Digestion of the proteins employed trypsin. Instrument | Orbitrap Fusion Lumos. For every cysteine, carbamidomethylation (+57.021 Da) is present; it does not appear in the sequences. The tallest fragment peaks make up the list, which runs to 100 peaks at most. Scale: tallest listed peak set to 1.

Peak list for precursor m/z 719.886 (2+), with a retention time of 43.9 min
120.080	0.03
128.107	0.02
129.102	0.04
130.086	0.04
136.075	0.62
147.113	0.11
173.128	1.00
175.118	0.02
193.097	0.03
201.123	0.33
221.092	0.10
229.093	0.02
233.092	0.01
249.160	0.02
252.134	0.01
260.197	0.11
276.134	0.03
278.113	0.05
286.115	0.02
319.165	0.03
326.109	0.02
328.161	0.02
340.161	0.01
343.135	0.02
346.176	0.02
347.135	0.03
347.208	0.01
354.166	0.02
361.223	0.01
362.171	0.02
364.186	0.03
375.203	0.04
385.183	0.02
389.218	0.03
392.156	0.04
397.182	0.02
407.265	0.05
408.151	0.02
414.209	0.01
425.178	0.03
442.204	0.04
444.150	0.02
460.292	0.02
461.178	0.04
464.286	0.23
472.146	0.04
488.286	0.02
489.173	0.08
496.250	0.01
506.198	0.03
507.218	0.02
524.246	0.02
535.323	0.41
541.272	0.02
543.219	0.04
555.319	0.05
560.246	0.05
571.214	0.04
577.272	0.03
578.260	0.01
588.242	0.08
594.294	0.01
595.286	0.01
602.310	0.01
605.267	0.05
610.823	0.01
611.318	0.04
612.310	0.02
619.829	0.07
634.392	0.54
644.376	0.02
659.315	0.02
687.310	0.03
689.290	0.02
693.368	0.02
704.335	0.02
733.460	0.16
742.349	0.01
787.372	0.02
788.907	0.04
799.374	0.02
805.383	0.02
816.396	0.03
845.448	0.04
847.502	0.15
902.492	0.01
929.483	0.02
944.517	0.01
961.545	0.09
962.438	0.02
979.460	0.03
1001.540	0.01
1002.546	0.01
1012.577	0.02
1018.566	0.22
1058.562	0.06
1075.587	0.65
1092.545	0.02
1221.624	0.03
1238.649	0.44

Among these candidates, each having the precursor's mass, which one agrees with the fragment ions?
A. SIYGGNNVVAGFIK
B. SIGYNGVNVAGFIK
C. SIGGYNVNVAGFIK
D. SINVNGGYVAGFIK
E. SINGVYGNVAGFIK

A, that is, SIYGGNNVVAGFIK. Match counts for b and y ions: 16 for A, 12 for B, 12 for C, 10 for D and 10 for E.

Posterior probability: 99%
Fragment annotation:
y(1) 147.11
y(2) 260.20
y(3) 407.27
y(4) 464.29
y(5) 535.32
y(6) 634.39
y(7) 733.46
y(8) 847.50
y(9) 961.55
y(10) 1018.57
y(11) 1075.59
y(12) 1238.65
y(12)^2 619.83
b(2) 201.12
b(3) 364.19
b(8) 805.38
y(1)-H2O 129.10
y(1)-NH3 130.09
y(9)-NH3 944.52
y(10)-NH3 1001.54
y(11)-NH3 1058.56
y(12)-NH3 1221.62
y(12)-NH3^2 611.32
b(3)-H2O 346.18
b(7)-NH3 689.29
b(8)-H2O 787.37
a(2) 173.13
YG-CO internal 193.10
YG internal 221.09
NN internal 229.09
AGF internal 276.13
YGG internal 278.11
GNN internal 286.12
NNV internal 328.16
GGNN internal 343.14
VAGF internal 375.20
GNNV internal 385.18
AGFI internal 389.22
YGGN internal 392.16
imm. F 120.08
imm. Y 136.08
y(10)-NH3 13C 1002.55